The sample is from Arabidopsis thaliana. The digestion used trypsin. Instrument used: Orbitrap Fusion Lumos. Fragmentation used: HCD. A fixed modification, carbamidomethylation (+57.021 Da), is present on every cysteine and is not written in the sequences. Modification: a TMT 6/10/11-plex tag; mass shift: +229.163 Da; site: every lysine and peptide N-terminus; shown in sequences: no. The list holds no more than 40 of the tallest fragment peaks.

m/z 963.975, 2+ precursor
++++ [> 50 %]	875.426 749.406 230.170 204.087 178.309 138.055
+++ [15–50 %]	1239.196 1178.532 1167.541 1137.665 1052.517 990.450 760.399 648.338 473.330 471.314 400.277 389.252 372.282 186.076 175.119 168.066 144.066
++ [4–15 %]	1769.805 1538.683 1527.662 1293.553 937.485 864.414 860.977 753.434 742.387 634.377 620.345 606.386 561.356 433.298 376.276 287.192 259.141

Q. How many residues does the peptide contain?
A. 15 residues long.

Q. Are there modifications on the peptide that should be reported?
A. No modification to report.

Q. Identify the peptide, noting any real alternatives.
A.
1. GLAYDTSDDQQDITR (confidence 0.90)

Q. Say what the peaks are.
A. y_1+ (175.119), y_3+ (389.252), y_6+ (760.399), y_7+ (875.426), y_8+ (990.450), y_10+ (1178.532), y_11+ (1293.553), y_13+ (1527.662), b_1+ (287.192), b_2+ (400.277), b_3+ (471.314), b_4+ (634.377), b_5+ (749.406), b_7+ (937.485), b_8+ (1052.517), b_9+ (1167.541), b_12+ (1538.683), y_2-NH3+ (259.141), y_6-H2O+ (742.387), a_2+ (372.282), a_4+ (606.386), cleaved tag (230.170)

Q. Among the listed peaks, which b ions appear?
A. b1, b2, b3, b4, b5, b7, b8, b9 and b12.

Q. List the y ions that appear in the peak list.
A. y1, y3, y6, y7, y8, y10, y11 and y13.